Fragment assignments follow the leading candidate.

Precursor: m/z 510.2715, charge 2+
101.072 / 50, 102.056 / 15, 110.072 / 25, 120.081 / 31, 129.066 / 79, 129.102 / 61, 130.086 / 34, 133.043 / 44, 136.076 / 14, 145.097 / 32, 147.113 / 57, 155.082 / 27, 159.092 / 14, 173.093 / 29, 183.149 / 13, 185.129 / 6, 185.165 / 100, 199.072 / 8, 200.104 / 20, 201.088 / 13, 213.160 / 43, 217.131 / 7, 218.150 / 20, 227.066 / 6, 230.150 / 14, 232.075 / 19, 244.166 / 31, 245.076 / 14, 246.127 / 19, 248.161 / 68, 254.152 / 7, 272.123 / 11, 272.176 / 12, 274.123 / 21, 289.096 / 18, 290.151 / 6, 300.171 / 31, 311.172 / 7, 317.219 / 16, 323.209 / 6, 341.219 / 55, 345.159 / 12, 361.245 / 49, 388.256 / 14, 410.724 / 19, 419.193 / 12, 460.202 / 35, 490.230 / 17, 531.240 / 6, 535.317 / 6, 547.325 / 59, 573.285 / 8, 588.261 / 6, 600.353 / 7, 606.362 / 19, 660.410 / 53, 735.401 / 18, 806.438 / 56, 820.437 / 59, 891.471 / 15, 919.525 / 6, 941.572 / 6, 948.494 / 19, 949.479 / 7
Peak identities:
147.113 y1 +K
248.161 y2 +T
361.245 y3 +I
547.325 y4 +W
660.410 y5 +L
820.437 y6 +C[+57.0215]
410.724 y6^2
891.471 y7 +A
948.494 y8 +G
129.066 b2 +AG
200.104 b3 +A
129.102 y1-H2O
130.086 y1-NH3
230.150 y2-H2O
101.072 a2
289.096 int(GAC[+57.0215])
345.159 int(AC[+57.0215]L)
460.202 int(C[+57.0215]LW)
531.240 int(AC[+57.0215]LW)
573.285 int(C[+57.0215]LWI)
133.043 C(cam) immonium
159.092 W immonium
Possible peptides:
- AGAC[+57.0215]LWITK [near certain]
Mods: carbamidomethylation on C4
Molecular formula: C46H74N12O12S
Precursor error: +1.4 ppm
Intensity explained: 49%
Bonds covered: 8 of 8
Measured neutral mass: 1018.528 Da
Residues whose order the peaks leave open: none

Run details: Proteins were proteolysed with trypsin. MS instrument: Q Exactive.